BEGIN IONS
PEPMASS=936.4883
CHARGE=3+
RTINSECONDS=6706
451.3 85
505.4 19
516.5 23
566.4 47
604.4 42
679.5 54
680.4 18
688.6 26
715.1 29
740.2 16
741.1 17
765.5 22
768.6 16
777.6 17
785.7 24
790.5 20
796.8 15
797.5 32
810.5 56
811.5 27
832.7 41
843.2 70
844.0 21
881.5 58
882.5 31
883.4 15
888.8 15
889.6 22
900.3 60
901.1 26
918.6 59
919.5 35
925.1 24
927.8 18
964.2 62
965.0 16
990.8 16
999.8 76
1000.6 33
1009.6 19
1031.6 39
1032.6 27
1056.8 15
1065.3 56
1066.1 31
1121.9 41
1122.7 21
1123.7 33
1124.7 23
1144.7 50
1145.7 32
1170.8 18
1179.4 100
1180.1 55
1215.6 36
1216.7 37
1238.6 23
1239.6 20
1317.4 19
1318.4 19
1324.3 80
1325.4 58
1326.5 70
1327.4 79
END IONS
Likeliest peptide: [TMTpro]-AEVWQLLAGC[Carbamidomethyl]HDNQAMLDK[TMTpro]
Match confidence: very strong, 99%
Runners-up: nothing close
Molecular formula: C110[13C]14H197N29[15N]4O36S2 | Theoretical neutral mass: 2806.4392 Da | Precursor mass error: +1.4 ppm | Intensity explained: 65% | Cleavages seen: 17 of 18 | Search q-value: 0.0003 | Protein: RAB GTPase activating protein 1-like (Rabgap1l, A0A8I6AXS5) | Protein's organism: Rattus norvegicus
Ions assigned:
| m/z | ion |
|---|---|
| 451.3 | y1 |
| 566.4 | y2 |
| 679.5 | y3 |
| 810.5 | y4 |
| 881.5 | y5 |
| 1009.6 | y6 |
| 1123.7 | y7 |
| 1238.6 | y8 |
| 688.6 | y9++ |
| 796.8 | y11++ |
| 832.7 | y12++ |
| 1216.7 | y18++ |
| 505.4 | b2 |
| 604.4 | b3 |
| 790.5 | b4 |
| 918.6 | b5 |
| 1031.6 | b6 |
| 516.5 | b6++ |
| 1144.7 | b7 |
| 1215.6 | b8 |
| 785.7 | b11++ |
| 843.2 | b12++ |
| 900.3 | b13++ |
| 964.2 | b14++ |
| 999.8 | b15++ |
| 1065.3 | b16++ |
| 1121.9 | b17++ |
| 1179.4 | b18++ |
| 768.6 | y10++ or y17+++ |
| 680.4 | y3 isotope |
| 811.5 | y4 isotope |
| 882.5 | y5 isotope |
| 919.5 | b5 isotope |
| 1032.6 | b6 isotope |
| 1124.7 | y7 isotope |
| 1145.7 | b7 isotope |
| 1239.6 | y8 isotope |

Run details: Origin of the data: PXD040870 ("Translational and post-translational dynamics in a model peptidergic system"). Source species: Rattus norvegicus. Experimental condition: strain: Sprague Dawley; material: supraoptic nucleus (neuronal cell bodies); group: treatments mixed within TMT plex: control and 48 h water deprivation; fraction: 12. Enzyme used for proteolysis: trypsin. The peptide ions were fragmented by CID; the mass spectrometer was Orbitrap Fusion Lumos. Fragments were measured at unit resolution, so match them within 0.5 m/z.